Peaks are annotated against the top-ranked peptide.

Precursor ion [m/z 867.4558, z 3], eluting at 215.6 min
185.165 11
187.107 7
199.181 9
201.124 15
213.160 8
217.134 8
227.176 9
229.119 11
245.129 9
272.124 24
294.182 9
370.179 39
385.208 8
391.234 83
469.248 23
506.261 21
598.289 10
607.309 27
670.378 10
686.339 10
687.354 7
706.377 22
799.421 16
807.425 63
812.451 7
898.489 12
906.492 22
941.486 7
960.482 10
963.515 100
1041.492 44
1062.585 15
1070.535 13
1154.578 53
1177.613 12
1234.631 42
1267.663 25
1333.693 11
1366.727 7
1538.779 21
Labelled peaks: y2 +FK = 294.18; y3 +P = 391.23; y4 +D = 506.26; y5 +T = 607.31; y6 +V = 706.38; y7 +T = 807.43; y8 +V = 906.49; y9 +G = 963.52; y10 +V = 1062.59; y11 +D = 1177.61; y12 +G = 1234.63; y13 +V = 1333.69; b3 +C[+39.9949]II = 370.18; b4 +V = 469.25; b5 +E = 598.29; b9 = 1041.49; b10 +I = 1154.58; b11 +L = 1267.66; b12 +V = 1366.73; b14 +GD = 1538.78; internal IV-CO = 185.17; internal II-CO = 199.18; internal VT = 201.12; internal IV = 213.16; internal PF-CO = 217.13; internal II = 227.18; internal VE = 229.12; internal PF = 245.13; internal VGD = 272.12; internal LVGD = 385.21
Peptide call: C[+39.9949]IIVEEGKEILVGDVGVTVTDPFK (confidence 0.70); or something else (confidence 0.30)

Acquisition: Organism(s): Taeniopygia guttata. Sample conditions: run type: fraction series; extract: RIPA buffer protein extract, SDS-PAGE in-gel tryptic digest. The digest was prepared with trypsin. Fragmentation: HCD; instrument: Q Exactive.